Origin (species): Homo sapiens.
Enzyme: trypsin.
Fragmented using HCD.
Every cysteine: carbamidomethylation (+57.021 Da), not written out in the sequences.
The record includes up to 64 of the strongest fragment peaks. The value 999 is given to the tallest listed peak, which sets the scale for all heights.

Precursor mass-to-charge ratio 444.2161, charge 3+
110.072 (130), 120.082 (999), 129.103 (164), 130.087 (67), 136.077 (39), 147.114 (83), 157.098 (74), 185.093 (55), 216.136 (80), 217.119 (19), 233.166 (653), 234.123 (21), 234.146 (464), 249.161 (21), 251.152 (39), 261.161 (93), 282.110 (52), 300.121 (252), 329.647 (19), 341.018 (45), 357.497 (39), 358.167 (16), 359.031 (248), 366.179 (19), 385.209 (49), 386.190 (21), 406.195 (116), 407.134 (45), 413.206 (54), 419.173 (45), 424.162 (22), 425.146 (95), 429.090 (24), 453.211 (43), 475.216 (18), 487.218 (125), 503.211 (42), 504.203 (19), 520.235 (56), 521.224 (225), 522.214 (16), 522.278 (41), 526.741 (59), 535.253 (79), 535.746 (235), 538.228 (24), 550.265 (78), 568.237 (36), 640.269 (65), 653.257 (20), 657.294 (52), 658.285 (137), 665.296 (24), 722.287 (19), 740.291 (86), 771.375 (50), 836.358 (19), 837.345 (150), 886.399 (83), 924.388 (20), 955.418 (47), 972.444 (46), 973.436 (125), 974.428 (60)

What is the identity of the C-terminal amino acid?
It is lysine (K).

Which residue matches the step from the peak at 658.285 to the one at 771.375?
The observed gap, 113.090, agrees with the residue mass of leucine or isoleucine (L/I), 113.084.

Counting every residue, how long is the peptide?
12 residues.

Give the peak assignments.
110.072: imm H | 120.082: imm F | 129.103: y1-H2O | 130.087: y1-NH3 | 147.114: y1 | 157.098: int PS-CO | 185.093: int PS | 216.136: y2-H2O | 217.119: y2-NH3 | 233.166: a2 | 234.146: y2 | 251.152: int LH | 261.161: b2 | 282.110: int PSD-H2O | 300.121: int PSD | 329.647: y6 2+ | 357.497: y10 3+ | 366.179: int DLH | 386.190: y7 2+ | 406.195: y4 | 413.206: int LPSD | 425.146: int HN(+0.98)GD | 453.211: int SDLH | 487.218: y9 2+ | 503.211: y5-H2O | 504.203: y5-NH3 | 521.224: y5 | 526.741: y10-H2O 2+ | 535.746: y10 2+ | 550.265: int PSDLH | 640.269: y6-H2O | 658.285: y6 | 665.296: int PSDLHN(+0.98) | 771.375: y7 | 886.399: y8 | 955.418: y9-H2O | 973.436: y9

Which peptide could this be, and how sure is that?
1. FLPSDLHN(+0.98)GDSK (prob. 99%)